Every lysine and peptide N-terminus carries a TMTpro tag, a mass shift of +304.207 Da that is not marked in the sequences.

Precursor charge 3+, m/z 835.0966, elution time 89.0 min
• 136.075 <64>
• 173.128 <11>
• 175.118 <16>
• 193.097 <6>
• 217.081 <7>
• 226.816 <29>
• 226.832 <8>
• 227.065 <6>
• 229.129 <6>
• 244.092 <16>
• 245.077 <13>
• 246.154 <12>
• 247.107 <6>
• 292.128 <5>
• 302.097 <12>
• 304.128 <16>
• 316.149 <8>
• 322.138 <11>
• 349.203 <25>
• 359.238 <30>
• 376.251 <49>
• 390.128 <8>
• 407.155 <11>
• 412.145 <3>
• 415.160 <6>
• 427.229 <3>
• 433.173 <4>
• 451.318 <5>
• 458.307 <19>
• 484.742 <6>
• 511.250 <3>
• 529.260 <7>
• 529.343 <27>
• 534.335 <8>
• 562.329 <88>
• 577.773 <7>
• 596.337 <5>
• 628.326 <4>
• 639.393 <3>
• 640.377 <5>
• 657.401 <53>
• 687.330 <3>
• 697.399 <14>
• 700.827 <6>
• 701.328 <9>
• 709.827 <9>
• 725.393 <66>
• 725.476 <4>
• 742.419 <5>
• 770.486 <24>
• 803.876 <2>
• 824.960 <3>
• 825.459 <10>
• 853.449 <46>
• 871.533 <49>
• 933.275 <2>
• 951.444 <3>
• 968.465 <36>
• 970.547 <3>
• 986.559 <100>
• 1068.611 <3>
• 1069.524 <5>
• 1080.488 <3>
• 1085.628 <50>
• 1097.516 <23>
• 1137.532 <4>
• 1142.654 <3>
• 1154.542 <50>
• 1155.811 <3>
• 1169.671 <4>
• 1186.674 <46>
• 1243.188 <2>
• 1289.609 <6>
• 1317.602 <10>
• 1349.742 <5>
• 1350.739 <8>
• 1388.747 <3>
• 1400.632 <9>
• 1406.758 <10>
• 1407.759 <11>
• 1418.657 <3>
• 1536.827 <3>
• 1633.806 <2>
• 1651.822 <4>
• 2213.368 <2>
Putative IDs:
- AWYQDEGYTVDTIQAVLAR [almost certain, 99%]
Modifications: only the fixed ones
Elemental formula: C107[13C]7H172N26[15N]2O35
Calculated monoisotopic mass: 2502.2715 Da
Share of listed intensity explained: 80%
Neutral mass: 2502.268 Da
Residues the ladder does not order: D5-E6
Peak assignments: 136.075: imm Y, 175.118: y1+, 217.081: int(DT), 227.065: int(DE-H2O), 229.129: y2-NH3+, 244.092: int(QD), 245.077: int(DE), 246.154: y2+, 292.128: int(YQ), 302.097: int(DEG), 304.128: int(GYT-H2O), 316.149: int(TVD), 322.138: int(GYT), 359.238: y3+, 376.251: b1+, 407.155: int(YQD), 458.307: y4+, 529.343: y5+, 534.335: a2+, 562.329: b2+, 640.377: y6-NH3+, 657.401: y6+, 697.399: a3+, 725.393: b3+, 770.486: y7+, 825.459: a4+, 853.449: b4+, 871.533: y8+, 951.444: b5-NH3+, 986.559: y9+, 1069.524: a6+, 1080.488: b6-NH3+, 1085.628: y10+, 1097.516: b6+, 1154.542: b7+, 1186.674: y11+, 1289.609: a8+, 1317.602: b8+, 1349.742: y12+, 1350.739: y12+ isotope, 1388.747: y13-H2O+, 1400.632: b9-H2O+, 1406.758: y13+, 1407.759: y13+ isotope, 1418.657: b9+, 1633.806: y15-NH3+

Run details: The protease used was trypsin. Acquired on Orbitrap Fusion Lumos.